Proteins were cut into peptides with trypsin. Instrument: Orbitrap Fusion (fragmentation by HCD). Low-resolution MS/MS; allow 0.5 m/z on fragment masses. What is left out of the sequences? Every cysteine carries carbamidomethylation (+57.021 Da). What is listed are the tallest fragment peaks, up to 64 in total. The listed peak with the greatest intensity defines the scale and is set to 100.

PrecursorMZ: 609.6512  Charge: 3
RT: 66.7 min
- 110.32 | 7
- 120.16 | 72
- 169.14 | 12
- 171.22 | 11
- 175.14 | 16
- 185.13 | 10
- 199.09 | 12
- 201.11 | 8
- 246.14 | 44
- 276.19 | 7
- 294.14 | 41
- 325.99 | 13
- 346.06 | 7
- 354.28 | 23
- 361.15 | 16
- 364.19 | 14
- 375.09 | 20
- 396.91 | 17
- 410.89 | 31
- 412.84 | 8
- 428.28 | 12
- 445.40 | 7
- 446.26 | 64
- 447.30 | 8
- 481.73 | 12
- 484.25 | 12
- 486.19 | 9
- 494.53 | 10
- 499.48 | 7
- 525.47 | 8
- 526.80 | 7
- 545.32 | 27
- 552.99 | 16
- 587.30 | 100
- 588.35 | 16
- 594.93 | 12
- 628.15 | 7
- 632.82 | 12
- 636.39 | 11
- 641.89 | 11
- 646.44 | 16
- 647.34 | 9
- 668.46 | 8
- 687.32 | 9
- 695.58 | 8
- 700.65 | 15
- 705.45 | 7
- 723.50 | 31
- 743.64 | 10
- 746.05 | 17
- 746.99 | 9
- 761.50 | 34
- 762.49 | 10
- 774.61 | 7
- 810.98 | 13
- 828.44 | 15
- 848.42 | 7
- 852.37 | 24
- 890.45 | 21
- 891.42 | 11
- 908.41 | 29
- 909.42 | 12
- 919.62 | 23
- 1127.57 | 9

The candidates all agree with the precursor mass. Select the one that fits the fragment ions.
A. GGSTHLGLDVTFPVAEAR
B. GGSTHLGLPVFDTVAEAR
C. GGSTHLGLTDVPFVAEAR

B
Number of matched b and y ions: 11 for A, 13 for B and 10 for C.

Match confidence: 99%
Peak assignments: 175.14 (y(1)); 246.14 (y(2)); 375.09 (y(3)); 446.26 (y(4)); 545.32 (y(5)); 646.44 (y(6)); 761.50 (y(7)); 908.41 (y(8)); 552.99 (y(10)^2+); 723.50 (b(8)); 410.89 (b(9)^2+); 919.62 (b(10)); 641.89 (b(13)^2+); 428.28 (y(4)-18); 890.45 (y(8)-18); 705.45 (b(8)-18); 632.82 (b(13)-18^2+); 110.32 (imm(H)); 120.16 (imm(F)); 447.30 (y(4) isotope); 647.34 (y(6) isotope); 762.49 (y(7) isotope); 891.42 (y(8)-18 isotope); 909.42 (y(8) isotope)